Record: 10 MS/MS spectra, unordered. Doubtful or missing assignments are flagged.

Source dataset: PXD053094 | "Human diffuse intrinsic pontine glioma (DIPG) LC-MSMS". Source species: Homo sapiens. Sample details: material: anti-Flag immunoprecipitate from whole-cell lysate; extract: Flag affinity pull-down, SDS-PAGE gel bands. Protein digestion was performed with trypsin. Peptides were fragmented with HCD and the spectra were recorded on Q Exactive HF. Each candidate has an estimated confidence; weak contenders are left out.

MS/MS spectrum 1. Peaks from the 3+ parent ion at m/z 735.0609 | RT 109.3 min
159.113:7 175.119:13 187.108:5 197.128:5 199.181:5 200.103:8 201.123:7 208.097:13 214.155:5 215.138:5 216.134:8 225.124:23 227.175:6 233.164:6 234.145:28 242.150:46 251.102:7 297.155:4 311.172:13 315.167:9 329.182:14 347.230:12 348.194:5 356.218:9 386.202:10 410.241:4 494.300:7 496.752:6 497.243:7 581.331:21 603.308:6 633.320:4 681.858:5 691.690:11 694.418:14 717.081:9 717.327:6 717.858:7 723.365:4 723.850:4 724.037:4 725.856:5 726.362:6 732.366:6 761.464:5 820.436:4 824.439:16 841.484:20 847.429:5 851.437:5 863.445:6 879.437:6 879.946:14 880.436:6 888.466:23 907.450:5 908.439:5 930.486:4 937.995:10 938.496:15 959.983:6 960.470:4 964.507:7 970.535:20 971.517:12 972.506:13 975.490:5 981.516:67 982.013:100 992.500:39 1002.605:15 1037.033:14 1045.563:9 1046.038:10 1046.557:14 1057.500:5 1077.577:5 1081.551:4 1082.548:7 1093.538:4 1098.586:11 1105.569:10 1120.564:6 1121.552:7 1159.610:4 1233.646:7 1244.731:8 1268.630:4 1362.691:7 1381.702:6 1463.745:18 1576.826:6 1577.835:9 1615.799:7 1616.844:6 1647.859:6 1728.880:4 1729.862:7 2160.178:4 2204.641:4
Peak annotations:
234.15	y2
347.23	y3
494.30	y4
581.33	y5
694.42	y6
992.50	y8
496.75	y8++
1120.56	y9
1233.65	y10
681.86	y11++
1463.75	y12
732.37	y12++
1576.83	y13
1647.86	y14
824.44	y14++
888.47	y15++
938.00	y16++
981.52	y17++
1045.56	y18++
242.15	b2
329.18	b3
841.48	b8
970.54	b9
1362.69	b12
216.13	y2-H2O
975.49	y8-NH3
723.37	y12-H2O++
723.85	y12-NH3++
879.95	y15-NH3++
972.51	y17-H2O++
1037.03	y18-NH3++
225.12	b2-NH3
311.17	b3-H2O
410.24	b4-H2O
214.16	a2
159.11	int. SV-CO
187.11	int. SV
197.13	int. LT-H2O
200.10	int. QA
201.12	int. IS
215.14	int. LT
297.16	int. QSV-H2O
315.17	int. QSV
348.19	int. FIS
386.20	int. SVQA
938.50	y16++ 13C
982.01	y17++ 13C
1577.84	y13 13C
Putative IDs:
* LQSVQALTEIQEFISFISK with a sodium ion in place of a proton (+21.982 Da) (unlocalised)	fairly high, 90%

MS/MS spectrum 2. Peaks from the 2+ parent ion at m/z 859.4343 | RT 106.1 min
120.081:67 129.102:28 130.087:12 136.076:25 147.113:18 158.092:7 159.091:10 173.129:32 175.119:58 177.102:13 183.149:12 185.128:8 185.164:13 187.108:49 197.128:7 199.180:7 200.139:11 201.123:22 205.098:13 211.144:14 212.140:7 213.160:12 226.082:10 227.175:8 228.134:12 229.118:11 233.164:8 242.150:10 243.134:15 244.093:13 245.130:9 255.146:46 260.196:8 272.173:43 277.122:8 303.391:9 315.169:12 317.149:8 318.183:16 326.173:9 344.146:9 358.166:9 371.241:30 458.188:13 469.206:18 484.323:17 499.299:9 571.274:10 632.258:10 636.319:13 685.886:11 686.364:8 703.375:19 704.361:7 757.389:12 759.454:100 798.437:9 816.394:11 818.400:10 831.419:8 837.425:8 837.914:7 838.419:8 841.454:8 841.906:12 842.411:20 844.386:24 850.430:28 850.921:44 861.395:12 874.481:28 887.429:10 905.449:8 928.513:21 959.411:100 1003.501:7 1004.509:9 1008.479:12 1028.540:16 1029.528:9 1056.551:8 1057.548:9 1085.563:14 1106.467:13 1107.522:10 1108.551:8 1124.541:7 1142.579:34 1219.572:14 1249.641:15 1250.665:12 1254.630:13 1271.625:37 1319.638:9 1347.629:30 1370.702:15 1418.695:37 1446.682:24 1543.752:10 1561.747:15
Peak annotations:
175.12	y1
272.17	y2
371.24	y3
499.30	y4
759.45	y6
874.48	y7
1271.63	y10
636.32	y10++
757.39	y12++
205.10	b2
318.18	b3
844.39	b7
959.41	b8
1106.47	b9
1219.57	b10
1347.63	b11
1446.68	b12
1543.75	b13
158.09	y1-NH3
255.15	y2-NH3
1008.48	y8-NH3
1254.63	y10-NH3
177.10	a2
816.39	a7
1319.64	a11
1418.70	a12
850.43	precursor-H2O++
850.92	precursor-NH3++
197.13	int. VP
200.14	int. QV-CO
228.13	int. QV
242.15	int. IQ
243.13	int. LE
120.08	immonium F
Putative IDs:
* GFLEFVEDFIQVPR plus a sodium ion in place of a proton (+21.982 Da), site not determined	fairly high, 90%

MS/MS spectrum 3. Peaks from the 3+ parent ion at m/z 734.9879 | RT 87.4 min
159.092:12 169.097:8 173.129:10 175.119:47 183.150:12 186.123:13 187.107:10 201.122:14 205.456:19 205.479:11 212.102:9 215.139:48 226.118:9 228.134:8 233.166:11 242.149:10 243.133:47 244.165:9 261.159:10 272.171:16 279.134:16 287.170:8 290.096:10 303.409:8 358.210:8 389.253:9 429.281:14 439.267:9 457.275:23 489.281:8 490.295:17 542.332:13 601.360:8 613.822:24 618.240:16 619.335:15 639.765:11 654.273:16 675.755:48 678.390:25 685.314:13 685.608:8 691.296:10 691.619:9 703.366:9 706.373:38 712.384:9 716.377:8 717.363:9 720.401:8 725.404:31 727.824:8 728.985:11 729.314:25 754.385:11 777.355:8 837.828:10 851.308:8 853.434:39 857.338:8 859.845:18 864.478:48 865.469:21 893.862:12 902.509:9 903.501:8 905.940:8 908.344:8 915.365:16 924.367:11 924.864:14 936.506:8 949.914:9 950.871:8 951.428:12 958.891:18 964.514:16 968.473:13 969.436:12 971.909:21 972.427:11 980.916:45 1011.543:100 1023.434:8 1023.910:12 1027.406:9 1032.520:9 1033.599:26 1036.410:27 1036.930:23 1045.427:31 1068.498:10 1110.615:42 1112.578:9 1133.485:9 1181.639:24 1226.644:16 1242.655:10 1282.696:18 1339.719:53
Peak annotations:
175.12	y1
389.25	y3
490.30	y4
619.34	y5
706.37	y6
853.43	y7
968.47	y8
859.85	y14++
924.37	y15++
980.92	y16++
654.27	y16+++
1045.43	y17++
243.13	b2
1068.50	b9
186.12	y3-H2O++
951.43	y8-NH3
915.37	y15-H2O++
971.91	y16-H2O++
1036.41	y17-H2O++
1036.93	y17-NH3++
215.14	a2
728.99	precursor-H2O+++
729.31	precursor-NH3+++
924.86	y15++ 13C
Putative IDs:
* IEIESFYEGEDFSETLTR, carrying a calcium ion in place of two protons (+37.947 Da) at an undetermined site	fairly high, 90%

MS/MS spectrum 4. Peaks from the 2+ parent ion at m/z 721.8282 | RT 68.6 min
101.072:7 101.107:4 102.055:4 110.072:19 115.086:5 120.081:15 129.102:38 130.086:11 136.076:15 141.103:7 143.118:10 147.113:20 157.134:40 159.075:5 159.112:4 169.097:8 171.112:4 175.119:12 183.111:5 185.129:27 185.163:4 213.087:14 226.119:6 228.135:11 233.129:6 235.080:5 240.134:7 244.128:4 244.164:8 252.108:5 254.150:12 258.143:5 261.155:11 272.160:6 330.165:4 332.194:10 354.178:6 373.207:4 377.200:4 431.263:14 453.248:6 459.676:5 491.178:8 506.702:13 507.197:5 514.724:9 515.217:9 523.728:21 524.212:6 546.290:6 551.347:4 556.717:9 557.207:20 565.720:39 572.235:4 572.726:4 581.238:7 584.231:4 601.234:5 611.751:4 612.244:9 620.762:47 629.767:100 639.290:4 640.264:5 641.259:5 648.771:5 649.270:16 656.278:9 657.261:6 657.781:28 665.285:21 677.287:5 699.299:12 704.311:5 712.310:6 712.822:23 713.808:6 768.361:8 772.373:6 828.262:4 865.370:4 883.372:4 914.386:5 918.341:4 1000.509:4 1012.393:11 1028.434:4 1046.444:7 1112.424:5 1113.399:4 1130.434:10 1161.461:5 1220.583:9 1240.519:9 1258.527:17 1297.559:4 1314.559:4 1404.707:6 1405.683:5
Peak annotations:
147.11	y1
261.16	y2
332.19	y3
431.26	y4
546.29	y5
883.37	y8
1046.44	y9
523.73	y9++
1161.46	y10
581.24	y10++
1258.53	y11
629.77	y11++
665.29	y12++
185.13	b2
1012.39	b9
129.10	y1-H2O
130.09	y1-NH3
244.13	y2-NH3
865.37	y8-H2O
1028.43	y9-H2O
514.72	y9-H2O++
515.22	y9-NH3++
572.24	y10-H2O++
572.73	y10-NH3++
1240.52	y11-H2O
620.76	y11-H2O++
656.28	y12-H2O++
157.13	a2
712.82	precursor-H2O++
141.10	int. AP-CO
143.12	int. VA-CO
169.10	int. AP
171.11	int. VA
213.09	int. PD
101.11	immonium K
136.08	immonium Y
Putative IDs:
* LAPDYDALDVANK, carrying a calcium ion in place of two protons (+37.947 Da) at an undetermined site	fairly high, 90%

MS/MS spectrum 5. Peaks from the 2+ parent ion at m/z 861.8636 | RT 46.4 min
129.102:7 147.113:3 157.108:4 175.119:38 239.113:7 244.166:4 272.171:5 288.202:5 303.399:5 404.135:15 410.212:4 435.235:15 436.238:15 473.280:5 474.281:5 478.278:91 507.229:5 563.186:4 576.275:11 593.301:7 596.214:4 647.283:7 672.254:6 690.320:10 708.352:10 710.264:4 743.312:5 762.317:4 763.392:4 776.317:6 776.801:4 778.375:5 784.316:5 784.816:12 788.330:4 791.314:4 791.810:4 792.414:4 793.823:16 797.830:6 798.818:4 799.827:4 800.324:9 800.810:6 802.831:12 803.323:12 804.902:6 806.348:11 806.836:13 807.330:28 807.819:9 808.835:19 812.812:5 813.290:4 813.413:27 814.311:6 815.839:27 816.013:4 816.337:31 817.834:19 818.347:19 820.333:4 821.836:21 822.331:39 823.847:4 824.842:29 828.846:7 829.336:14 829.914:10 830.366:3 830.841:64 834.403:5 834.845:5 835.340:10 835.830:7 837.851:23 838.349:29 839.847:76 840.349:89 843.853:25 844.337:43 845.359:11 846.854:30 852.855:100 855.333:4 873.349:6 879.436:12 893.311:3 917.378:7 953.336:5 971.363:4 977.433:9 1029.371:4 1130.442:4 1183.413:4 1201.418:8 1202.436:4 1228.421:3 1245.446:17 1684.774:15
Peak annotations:
175.12	y1
478.28	y4
816.34	y7
917.38	y8
239.11	b2
507.23	b5
806.35	b8
1245.45	b12
157.11	y1-H2O
784.32	y15-H2O++
784.82	y15-NH3++
788.33	b8-H2O
1228.42	b12-NH3
852.86	precursor-H2O++
Putative IDs:
* HTGPNSPDTANDGFVR with a calcium ion in place of two protons (+37.947 Da); the site is not settled	low, 40%

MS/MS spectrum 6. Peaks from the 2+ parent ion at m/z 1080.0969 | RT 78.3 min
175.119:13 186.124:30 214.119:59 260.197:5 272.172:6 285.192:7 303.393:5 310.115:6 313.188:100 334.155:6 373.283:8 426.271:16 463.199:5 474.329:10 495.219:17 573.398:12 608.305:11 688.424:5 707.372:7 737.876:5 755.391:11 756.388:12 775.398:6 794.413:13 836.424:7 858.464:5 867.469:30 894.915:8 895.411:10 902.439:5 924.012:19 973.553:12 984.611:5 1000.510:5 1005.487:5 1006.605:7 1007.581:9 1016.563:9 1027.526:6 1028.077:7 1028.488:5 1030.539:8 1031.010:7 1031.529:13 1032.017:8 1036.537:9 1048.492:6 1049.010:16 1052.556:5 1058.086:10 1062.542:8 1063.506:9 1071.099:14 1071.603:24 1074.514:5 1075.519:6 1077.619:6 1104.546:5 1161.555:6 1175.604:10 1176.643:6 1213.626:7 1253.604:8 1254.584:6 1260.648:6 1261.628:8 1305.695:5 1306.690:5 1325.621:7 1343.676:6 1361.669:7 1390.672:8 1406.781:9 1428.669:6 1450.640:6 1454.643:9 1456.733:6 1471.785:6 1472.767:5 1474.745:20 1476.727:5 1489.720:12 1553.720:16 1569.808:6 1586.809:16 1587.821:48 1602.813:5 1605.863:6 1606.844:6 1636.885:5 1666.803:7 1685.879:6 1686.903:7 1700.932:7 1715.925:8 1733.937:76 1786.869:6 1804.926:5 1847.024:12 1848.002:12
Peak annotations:
260.20	y2
373.28	y3
474.33	y4
573.40	y5
688.42	y6
984.61	y9
1636.89	y15
1733.94	y16
867.47	y16++
1847.02	y17
924.01	y17++
973.55	y18++
214.12	b2
313.19	b3
426.27	b4
775.40	b7
1005.49	b9
1104.55	b10
1175.60	b11
1343.68	b13
1471.79	b14
1586.81	b15
1685.88	b16
1715.93	y16-H2O
858.46	y16-H2O++
186.12	a2
285.19	a3
1071.10	precursor-H2O++
1071.60	precursor-NH3++
Putative IDs:
* NVVLPTETEVAPAKDVTLLK plus a sodium ion in place of a proton (+21.982 Da), site not determined	fairly high, 90%

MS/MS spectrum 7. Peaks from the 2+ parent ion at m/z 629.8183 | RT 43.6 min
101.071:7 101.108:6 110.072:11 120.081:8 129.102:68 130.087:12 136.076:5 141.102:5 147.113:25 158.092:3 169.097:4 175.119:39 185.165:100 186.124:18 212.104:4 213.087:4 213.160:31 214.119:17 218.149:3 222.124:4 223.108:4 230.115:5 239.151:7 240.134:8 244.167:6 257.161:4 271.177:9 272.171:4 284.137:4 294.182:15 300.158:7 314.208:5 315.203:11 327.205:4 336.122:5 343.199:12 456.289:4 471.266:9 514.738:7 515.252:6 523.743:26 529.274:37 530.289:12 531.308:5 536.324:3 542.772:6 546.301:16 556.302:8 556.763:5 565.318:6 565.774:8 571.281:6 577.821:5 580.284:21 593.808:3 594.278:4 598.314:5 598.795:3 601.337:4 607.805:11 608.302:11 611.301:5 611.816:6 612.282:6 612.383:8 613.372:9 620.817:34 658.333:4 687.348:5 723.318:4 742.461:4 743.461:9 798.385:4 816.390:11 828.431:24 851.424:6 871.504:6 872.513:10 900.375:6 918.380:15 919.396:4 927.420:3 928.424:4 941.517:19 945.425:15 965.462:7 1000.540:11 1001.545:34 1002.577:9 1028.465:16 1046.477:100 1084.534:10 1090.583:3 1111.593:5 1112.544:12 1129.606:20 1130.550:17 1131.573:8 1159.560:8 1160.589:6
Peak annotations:
147.11	y1
294.18	y2
536.32	y4
816.39	y6
945.43	y7
1046.48	y8
523.74	y8++
1159.56	y9
580.28	y9++
213.16	b2
314.21	b3
594.28	b5
723.32	b6
851.42	b7
965.46	b8
556.76	b9++
129.10	y1-H2O
130.09	y1-NH3
798.39	y6-H2O
927.42	y7-H2O
1028.47	y8-H2O
514.74	y8-H2O++
571.28	y9-H2O++
185.17	a2
620.82	precursor-H2O++
101.11	immonium K
120.08	immonium F
928.42	y7-H2O 13C
Putative IDs:
* VITEEEKNFK, carrying a sodium ion in place of a proton (+21.982 Da) at an undetermined site	fairly high, 90%

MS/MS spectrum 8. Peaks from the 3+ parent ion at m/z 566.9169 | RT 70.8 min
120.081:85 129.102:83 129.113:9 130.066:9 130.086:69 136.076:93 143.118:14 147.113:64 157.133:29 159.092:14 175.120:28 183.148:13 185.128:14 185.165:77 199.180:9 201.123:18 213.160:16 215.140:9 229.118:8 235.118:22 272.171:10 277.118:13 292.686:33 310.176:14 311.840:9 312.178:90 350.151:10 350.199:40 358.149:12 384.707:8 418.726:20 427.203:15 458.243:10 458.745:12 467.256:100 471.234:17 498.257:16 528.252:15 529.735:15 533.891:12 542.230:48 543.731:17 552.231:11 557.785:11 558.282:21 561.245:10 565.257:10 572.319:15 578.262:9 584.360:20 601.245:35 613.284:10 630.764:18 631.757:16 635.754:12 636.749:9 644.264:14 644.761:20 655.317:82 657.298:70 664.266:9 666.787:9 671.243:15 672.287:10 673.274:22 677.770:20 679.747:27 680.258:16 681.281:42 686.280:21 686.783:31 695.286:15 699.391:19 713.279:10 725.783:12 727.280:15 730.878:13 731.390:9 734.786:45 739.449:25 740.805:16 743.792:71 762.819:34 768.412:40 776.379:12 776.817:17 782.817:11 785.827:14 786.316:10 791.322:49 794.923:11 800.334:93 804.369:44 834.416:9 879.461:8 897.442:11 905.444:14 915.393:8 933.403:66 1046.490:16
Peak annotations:
147.11	y1
310.18	y2
498.26	y4
613.28	y5
743.79	y12++
800.33	y13++
533.89	y13+++
213.16	b2
129.10	y1-H2O
130.09	y1-NH3
677.77	y11-H2O++
734.79	y12-H2O++
185.17	a2
561.25	precursor-NH3+++
136.08	immonium Y
159.09	immonium W
Putative IDs:
* VLNSYWVGEDSTYK + a calcium ion in place of two protons (+37.947 Da) (site open)	fairly high, 90%

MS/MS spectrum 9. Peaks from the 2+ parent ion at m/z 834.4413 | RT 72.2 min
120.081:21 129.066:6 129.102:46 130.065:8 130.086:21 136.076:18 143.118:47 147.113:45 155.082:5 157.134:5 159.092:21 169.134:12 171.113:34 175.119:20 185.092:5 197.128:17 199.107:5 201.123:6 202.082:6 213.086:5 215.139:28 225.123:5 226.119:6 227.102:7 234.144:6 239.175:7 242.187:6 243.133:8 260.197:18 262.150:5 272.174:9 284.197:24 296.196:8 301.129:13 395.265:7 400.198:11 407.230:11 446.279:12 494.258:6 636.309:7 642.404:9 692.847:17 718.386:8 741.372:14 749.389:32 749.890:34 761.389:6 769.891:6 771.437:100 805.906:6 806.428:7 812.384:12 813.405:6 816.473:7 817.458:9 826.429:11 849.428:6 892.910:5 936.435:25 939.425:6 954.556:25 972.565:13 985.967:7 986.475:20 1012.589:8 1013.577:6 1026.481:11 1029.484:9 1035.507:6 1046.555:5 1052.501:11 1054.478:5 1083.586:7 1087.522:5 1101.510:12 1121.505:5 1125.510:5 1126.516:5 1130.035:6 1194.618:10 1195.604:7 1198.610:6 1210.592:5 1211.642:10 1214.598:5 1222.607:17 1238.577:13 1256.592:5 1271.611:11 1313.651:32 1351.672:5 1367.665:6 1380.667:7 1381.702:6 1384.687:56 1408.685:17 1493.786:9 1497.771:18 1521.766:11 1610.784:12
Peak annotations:
147.11	y1
260.20	y2
446.28	y3
642.40	y5
972.57	y8
1313.65	y11
1384.69	y12
692.85	y12++
1497.77	y13
749.39	y13++
171.11	b2
284.20	b3
1026.48	b10
1222.61	b12
1408.69	b13
1521.77	b14
761.39	b14++
129.10	y1-H2O
130.09	y1-NH3
242.19	y2-H2O
954.56	y8-H2O
1367.67	y12-NH3
143.12	a2
1194.62	a12
1493.79	a14
159.09	immonium W
749.89	y13++ 13C
Putative IDs:
* GILADED[-18.0106]SSRPVWLK	low, 45%
* GILAD[-18.0106]EDSSRPVWLK	very low, 20%
* GILADE[-18.0106]DSSRPVWLK	very low, 15%
Too few site-determining ions to place the modification firmly.

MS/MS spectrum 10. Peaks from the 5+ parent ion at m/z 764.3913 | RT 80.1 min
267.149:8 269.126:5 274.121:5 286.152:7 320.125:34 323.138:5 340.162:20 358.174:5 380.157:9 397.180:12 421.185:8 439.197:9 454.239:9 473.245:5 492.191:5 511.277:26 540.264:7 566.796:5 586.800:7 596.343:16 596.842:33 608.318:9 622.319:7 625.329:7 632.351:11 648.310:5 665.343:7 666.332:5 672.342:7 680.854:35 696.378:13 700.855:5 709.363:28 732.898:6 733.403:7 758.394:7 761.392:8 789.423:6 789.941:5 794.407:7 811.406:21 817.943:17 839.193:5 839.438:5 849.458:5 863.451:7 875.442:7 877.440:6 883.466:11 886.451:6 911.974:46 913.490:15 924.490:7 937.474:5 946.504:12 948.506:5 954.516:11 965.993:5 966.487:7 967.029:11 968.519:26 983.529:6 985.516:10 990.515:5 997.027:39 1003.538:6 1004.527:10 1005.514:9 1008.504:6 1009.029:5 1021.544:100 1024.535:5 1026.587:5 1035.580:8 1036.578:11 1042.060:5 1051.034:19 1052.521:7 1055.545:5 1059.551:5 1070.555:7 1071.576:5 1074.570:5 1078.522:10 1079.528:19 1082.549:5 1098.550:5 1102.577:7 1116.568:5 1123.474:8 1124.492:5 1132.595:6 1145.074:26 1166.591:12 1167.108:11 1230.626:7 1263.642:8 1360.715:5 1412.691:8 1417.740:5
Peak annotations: -
Putative IDs: none found